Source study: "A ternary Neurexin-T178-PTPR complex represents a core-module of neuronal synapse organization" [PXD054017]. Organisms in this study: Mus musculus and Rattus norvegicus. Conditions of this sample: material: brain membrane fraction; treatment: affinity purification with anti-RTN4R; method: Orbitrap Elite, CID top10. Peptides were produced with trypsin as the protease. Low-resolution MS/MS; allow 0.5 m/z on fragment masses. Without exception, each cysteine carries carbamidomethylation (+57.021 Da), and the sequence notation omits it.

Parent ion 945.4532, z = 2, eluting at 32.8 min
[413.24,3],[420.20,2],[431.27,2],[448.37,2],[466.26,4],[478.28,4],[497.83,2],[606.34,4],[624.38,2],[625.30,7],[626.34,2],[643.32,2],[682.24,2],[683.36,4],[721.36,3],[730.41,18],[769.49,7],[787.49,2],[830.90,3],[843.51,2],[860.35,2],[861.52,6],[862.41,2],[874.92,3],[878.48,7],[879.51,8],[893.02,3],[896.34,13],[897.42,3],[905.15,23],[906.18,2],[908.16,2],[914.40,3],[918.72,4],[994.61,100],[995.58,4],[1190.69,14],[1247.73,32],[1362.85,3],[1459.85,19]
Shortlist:
1. QTSNPN(deam)GPVPQYQTTTR	firm
Modifications: deamidation on N6; Share of listed intensity explained: 78%; Bonds covered: 10 of 16; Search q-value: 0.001; Measured neutral mass: 1888.892 Da; Stretches of unproven order: Q1-T2, P8-V9, P10-Q11, T14-R17
Ions assigned: 413.24 b4-H2O; 431.27 b4; 478.28 y4; 606.34 y5; 624.38 y11^2; 625.30 b6-H2O; 643.32 b6; 683.36 b7-NH3; 730.41 y13^2; 769.49 y6; 787.49 y14^2; 830.90 y15^2; 878.48 b9-H2O; 879.51 b9-NH3 or y7-H2O; 896.34 b9; 994.61 y8; 995.58 y8 isotope; 1190.69 y10; 1247.73 y11; 1362.85 y12; 1459.85 y13